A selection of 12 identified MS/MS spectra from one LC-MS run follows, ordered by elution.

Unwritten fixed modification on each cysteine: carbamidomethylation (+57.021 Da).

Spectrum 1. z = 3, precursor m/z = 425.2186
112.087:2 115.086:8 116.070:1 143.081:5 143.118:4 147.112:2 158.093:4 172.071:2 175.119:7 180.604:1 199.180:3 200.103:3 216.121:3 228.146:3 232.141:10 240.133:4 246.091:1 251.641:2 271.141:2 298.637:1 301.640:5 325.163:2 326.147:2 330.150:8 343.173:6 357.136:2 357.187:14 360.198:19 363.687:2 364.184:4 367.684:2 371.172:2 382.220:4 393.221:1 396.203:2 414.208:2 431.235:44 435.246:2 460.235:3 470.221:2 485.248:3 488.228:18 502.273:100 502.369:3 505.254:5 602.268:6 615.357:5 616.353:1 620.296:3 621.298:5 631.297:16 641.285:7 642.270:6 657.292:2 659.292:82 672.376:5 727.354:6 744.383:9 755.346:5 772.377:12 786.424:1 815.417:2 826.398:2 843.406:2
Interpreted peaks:
y1 175.119
y2 232.141
y3 360.198
y3^2+ 180.604
y4 431.235
y4^2+ 216.121
y5 502.273
y5^2+ 251.641
y6 615.357
y7 672.376
y8 786.424
b2 228.146
b3 357.187
b4 488.228
b5 602.268
b5^2+ 301.640
b6 659.292
b6^2+ 330.150
b7 772.377
b8 843.406
y1-17 158.093
y3-17 343.173
y4-17 414.208
y5-17 485.248
b4-18 470.221
b6-18 641.285
b6-17 642.270
b7-17 755.346
a4 460.235
a6 631.297
a7 744.383
a8 815.417
internal AA-28 115.086
internal AA 143.081
internal NG 172.071
internal AQ 200.103
internal MN 246.091
internal AAQ 271.141
imm(R-17) 112.087
Candidate: RAEMNGLAAQGR [99%]
Error: -1.4 ppm | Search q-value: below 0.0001

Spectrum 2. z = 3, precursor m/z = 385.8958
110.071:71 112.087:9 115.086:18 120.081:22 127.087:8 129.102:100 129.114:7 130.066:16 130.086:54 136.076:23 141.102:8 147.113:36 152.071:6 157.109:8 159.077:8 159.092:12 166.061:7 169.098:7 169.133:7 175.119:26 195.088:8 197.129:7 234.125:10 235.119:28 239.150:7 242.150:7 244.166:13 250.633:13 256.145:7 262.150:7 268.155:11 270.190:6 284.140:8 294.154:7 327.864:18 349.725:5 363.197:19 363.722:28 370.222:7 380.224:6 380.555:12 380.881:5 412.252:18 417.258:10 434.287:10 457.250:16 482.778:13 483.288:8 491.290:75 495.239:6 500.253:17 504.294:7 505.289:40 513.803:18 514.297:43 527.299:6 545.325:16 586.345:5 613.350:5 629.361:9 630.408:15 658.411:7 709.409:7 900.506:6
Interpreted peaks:
y1 147.113
y4 586.345
y8 900.506
b4 370.222
b5 457.250
b7^2+ 363.722
b8^2+ 412.252
b9^2+ 505.289
y1-18 129.102
y1-17 130.086
y9-18^2+ 491.290
b2-17 239.150
b2-17^2+ 120.081
b7-17 709.409
a1 129.114
prec-17^3+ 380.224
imm(R-17) 112.087
imm(W) 159.092
Candidate: RVGGSIRPWK [99%]
Error: -1.5 ppm | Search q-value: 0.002

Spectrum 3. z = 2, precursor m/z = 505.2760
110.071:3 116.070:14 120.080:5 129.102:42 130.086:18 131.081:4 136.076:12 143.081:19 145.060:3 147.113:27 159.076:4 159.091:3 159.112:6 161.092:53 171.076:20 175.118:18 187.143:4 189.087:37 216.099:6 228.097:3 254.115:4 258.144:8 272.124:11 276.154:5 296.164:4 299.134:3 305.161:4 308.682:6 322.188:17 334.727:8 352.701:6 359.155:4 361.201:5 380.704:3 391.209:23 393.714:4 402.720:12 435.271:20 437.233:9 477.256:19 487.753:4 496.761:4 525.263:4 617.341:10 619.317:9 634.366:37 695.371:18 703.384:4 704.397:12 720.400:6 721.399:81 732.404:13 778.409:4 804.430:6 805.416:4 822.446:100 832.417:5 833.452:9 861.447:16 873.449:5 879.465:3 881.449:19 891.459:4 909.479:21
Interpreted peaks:
y1 147.113
y4 525.263
y6 695.371
y7 881.449
y1-18 129.102
y1-17 130.086
prec-17^2+ 496.761
imm(Y) 136.076
imm(W) 159.091
Candidate: KWGINTYK [90%]
Error: -1.8 ppm | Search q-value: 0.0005
Apparently also in the isolation window: TSTSQAIFR, charge 2, m/z 505.77; its peaks: y1 175.118, b2 189.087, y2 322.188, y3 435.271, y5 634.366, y6 721.399, y7 822.446, y8 909.479

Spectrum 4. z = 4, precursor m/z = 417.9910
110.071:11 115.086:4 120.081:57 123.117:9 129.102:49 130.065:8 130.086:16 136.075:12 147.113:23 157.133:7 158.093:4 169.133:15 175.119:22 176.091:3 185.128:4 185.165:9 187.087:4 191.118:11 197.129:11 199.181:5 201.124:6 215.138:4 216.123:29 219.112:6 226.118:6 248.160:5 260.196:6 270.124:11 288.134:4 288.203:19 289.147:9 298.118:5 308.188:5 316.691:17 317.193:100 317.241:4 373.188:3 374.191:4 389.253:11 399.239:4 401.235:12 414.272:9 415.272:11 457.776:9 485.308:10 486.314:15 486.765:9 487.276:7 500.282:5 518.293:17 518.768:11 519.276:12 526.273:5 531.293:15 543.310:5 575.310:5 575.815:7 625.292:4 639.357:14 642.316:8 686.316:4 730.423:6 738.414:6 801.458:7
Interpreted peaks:
y1 147.113
y2 248.160
y4 531.293
y6 730.423
y7 801.458
y7^2+ 401.235
y8^2+ 457.776
b5 642.316
y1-18 129.102
y1-17 130.086
b2-18^2+ 120.081
b5-17 625.292
Candidate: KQQQEILAAKPWTK [99%]
Error: -0.6 ppm | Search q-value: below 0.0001

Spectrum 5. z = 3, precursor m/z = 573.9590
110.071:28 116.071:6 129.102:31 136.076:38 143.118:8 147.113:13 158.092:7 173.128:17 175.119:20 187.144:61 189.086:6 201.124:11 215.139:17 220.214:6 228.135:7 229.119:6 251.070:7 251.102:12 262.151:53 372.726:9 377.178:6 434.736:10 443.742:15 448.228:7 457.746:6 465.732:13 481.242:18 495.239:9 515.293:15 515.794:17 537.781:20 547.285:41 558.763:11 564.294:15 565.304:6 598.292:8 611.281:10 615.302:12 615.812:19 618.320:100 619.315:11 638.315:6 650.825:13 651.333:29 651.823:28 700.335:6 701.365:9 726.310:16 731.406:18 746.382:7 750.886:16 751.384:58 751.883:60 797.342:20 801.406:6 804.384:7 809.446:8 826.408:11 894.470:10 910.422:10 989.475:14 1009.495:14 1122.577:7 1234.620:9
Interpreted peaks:
y1 175.119
y2 262.151
y3 377.178
y5 547.285
y6 618.320
y7 731.406
y8 894.470
y9 1009.495
y10 1122.577
b2 189.086
b6 598.292
b8 826.408
b9 989.475
b9^2+ 495.239
b12^2+ 615.812
y1-17 158.092
imm(H) 110.071
imm(Y) 136.076
Candidate: STHSGKIDYIAGLDSR [99%]
Error: -2.1 ppm | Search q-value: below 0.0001

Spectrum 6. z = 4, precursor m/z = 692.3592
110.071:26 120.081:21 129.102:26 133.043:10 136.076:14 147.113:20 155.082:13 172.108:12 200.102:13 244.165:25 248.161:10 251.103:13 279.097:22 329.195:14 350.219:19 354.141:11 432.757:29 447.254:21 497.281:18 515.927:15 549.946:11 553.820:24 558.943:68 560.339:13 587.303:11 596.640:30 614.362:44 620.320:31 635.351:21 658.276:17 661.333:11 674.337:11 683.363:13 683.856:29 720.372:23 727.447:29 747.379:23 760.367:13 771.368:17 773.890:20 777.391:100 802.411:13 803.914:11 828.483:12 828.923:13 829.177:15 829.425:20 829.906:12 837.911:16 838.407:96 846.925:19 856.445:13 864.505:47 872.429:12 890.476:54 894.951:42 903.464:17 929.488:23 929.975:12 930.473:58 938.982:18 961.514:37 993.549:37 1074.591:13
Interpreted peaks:
y1 147.113
y2 248.161
y4 447.254
y5 560.339
y6 720.372
y7 777.391
y8 890.476
y9 961.514
y10 1074.591
y24^3+ 856.445
b2 200.102
b16^2+ 846.925
b17^2+ 903.464
b18^2+ 938.982
y1-18 129.102
y7-17 760.367
b15-17^2+ 773.890
b16-18^2+ 837.911
b16-17^2+ 838.407
b17-17^2+ 894.951
b18-18^2+ 929.975
b18-17^2+ 930.473
a2 172.108
imm(H) 110.071
imm(C(cam)) 133.043
Candidate: QAATSPSRLTVHEGQELALGCLAQTK [90%]
Error: -1.9 ppm | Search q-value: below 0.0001

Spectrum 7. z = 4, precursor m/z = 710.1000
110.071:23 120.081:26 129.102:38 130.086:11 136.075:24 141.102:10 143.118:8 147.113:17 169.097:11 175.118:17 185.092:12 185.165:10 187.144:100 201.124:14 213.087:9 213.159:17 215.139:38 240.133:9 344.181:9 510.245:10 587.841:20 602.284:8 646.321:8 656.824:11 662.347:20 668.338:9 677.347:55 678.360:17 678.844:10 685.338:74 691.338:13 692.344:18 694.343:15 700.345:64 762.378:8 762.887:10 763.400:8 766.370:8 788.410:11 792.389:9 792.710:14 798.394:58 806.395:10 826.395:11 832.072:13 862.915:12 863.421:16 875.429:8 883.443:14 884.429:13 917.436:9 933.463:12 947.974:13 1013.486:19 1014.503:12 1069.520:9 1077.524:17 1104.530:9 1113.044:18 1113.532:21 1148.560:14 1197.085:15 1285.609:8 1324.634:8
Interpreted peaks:
y1 147.113
y14^2+ 883.443
y15^2+ 947.974
y16^2+ 1013.486
y17^2+ 1077.524
y18^2+ 1113.044
y19^2+ 1148.560
y20^2+ 1197.085
y20^3+ 798.394
y21^3+ 832.072
b2 215.139
b3 344.181
b18^3+ 685.338
y1-18 129.102
y1-17 130.086
y6-18 766.370
y18-17^2+ 1104.530
a2 187.144
internal PA-28 141.102
internal PA 169.097
internal PAA 240.133
imm(H) 110.071
imm(F) 120.081
Candidate: TLETPAAQMEGFLNRKHEWEAHNK [90%]
Error: -0.2 ppm | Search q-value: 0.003

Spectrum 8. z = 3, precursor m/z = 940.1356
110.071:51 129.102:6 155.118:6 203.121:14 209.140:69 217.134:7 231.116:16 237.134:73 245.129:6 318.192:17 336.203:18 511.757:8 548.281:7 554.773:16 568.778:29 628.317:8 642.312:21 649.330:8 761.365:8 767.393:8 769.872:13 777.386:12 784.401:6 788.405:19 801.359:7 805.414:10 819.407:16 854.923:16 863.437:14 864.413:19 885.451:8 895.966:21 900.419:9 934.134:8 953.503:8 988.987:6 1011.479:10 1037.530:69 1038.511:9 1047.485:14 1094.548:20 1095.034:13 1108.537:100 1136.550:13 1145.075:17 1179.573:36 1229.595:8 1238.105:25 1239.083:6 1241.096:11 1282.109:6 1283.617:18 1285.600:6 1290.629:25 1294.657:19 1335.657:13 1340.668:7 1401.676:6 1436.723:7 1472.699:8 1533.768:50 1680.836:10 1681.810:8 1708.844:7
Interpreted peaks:
y14^2+ 788.405
y16^2+ 895.966
y19^2+ 1037.530
y20^2+ 1094.548
y21^2+ 1145.075
y23^2+ 1238.105
y24^2+ 1294.657
y24^3+ 863.437
b2 231.116
y21-17^2+ 1136.550
y23-17^2+ 1229.595
a2 203.121
prec-18^3+ 934.134
Candidate: VMLGETNPADSKPGTIRGDFCIQVGR [90%]
Error: -1.8 ppm | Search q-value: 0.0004
Apparently also in the isolation window: HVVFTAETHNFPTGVAPFSGATTGTGGR, charge 3, m/z 939.46; its peaks: b2 237.134, b3 336.203, y6 548.281, y7 649.330, y9 777.386, b7 784.401, y10 864.413, b8 885.451, y11 1011.479, y12 1108.537, y13 1179.573, b11 1283.617, y15 1335.657, y17 1533.768, y18 1680.836, b16 1708.844

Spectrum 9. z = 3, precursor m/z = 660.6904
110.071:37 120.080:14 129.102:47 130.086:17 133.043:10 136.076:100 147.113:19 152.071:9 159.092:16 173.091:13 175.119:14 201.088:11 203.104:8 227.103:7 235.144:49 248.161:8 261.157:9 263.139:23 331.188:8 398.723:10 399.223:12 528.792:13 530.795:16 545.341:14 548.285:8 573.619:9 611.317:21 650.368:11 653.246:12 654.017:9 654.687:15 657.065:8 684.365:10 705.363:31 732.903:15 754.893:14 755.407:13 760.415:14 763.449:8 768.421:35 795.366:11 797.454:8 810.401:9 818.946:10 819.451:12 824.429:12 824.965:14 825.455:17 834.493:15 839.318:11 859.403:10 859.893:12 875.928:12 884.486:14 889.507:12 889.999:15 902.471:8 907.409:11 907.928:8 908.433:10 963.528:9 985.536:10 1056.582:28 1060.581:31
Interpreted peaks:
y1 175.119
y5 650.368
y6 763.449
y7 834.493
y8 963.528
y9 1060.581
y9^2+ 530.795
y12^2+ 705.363
y13^2+ 754.893
y14^2+ 818.946
b8-18 902.471
a2 203.104
prec-18^3+ 654.687
imm(H) 110.071
imm(F) 120.080
y14^2+ M+1 819.451
Candidate: ETIKVPDHPEALSFQIR [99%]
Error: +0.9 ppm | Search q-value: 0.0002

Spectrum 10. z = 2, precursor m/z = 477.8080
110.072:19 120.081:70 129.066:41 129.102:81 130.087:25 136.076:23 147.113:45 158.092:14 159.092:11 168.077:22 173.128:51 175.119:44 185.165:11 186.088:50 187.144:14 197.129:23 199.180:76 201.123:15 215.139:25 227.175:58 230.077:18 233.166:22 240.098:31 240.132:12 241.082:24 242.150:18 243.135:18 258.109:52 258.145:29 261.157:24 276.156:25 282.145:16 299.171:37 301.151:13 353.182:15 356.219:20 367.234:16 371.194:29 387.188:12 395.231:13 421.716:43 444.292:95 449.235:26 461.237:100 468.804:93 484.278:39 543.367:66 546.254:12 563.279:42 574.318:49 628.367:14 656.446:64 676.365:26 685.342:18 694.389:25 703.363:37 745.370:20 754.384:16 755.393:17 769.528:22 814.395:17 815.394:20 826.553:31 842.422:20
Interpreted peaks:
y1 175.119
y4 444.292
y5 543.367
y6 656.446
y7 769.528
y8 826.553
b2 186.088
b3 299.171
b2-18 168.077
b3-17 282.145
b4-17 395.231
a2 158.092
prec-18^2+ 468.804
Candidate: QGLLVGIVR [99%]
Error: -0.8 ppm | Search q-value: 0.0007
Apparently also in the isolation window: LLEQLQEIGQEK, charge 3, m/z 476.60; its peaks: y1 147.113, b2 227.175, y2 276.156, b3 356.219, y4 461.237, b4 484.278, y5 574.318, y6 703.363

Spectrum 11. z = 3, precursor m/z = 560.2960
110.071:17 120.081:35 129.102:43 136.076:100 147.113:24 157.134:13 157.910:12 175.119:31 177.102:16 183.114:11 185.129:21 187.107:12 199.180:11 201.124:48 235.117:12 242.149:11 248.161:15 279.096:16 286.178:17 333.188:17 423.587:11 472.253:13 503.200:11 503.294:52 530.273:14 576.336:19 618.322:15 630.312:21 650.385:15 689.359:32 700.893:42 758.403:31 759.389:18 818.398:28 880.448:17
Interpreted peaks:
y1 175.119
y4 503.294
y5 618.322
y11^2+ 650.385
y12^2+ 700.893
y13^2+ 758.403
b2 279.096
imm(Y) 136.076
Candidate: YDTADRILIDSIQR [90%]
Error: -1.4 ppm | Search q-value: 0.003

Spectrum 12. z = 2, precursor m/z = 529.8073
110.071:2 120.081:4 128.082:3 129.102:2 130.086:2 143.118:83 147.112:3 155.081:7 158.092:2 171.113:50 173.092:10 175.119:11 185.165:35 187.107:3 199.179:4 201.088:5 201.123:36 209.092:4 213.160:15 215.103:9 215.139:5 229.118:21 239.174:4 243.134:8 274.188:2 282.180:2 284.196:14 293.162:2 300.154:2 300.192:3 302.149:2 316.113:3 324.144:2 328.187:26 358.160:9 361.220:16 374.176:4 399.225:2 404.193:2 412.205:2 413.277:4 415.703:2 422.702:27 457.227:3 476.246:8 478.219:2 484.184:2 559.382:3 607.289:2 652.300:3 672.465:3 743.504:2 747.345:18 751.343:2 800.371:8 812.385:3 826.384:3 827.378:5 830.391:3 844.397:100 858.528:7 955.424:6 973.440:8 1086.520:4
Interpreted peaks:
y1 147.112
y5 559.382
y6 672.465
y7 743.504
y8 858.528
b2 201.088
b3 316.113
y1-18 129.102
y1-17 130.086
a2 173.092
Candidate: AEDAISVLLK [90%]
Error: -1.8 ppm | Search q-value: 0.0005

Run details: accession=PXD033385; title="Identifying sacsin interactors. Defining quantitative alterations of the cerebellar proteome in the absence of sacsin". The study covers Homo sapiens and Mus musculus. Experimental condition: strain: C57BL/6; material: cerebellum; genotype: Sacs knockout; extract: whole tissue lysate (8 M urea); method: Orbitrap Exploris 480. The digestion used trypsin. Fragmentation mode: HCD.